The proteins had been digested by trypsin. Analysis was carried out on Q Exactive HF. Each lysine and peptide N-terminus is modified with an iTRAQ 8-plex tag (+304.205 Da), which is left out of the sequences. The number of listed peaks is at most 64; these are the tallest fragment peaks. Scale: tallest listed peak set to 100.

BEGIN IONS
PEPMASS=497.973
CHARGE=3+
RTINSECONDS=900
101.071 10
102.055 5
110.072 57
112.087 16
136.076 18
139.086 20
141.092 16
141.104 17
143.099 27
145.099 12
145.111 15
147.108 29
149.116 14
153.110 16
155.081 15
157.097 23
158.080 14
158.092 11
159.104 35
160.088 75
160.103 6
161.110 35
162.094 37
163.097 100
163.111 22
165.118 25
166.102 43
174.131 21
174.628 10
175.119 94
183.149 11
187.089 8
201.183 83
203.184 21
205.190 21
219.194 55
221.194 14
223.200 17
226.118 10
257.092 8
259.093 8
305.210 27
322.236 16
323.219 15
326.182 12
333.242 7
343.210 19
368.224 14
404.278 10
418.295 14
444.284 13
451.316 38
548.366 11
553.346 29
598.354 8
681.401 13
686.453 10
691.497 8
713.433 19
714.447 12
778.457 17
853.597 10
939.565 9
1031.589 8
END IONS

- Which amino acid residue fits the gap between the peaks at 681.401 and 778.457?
  Between the peaks lies a gap of 97.056, matching proline (P), for which the residue mass is 97.053.

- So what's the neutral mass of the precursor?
  1490.897 Da, obtained as 3 × (m/z − 1.00728).

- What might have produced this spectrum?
  RPGVPGAPLPAR 99%

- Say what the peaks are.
  112.087 immonium R-NH3
158.092 y1-NH3
175.119 y1
305.210 intact tag
326.182 y3-NH3
343.210 y3
553.346 y5
598.354 b3-NH3
681.401 y7
714.447 b4
778.457 y8
939.565 b7
1031.589 y11

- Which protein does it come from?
  Disco-interacting protein 2 homolog B-A-like (A0A3Q1HZ64), residues 675 to 686.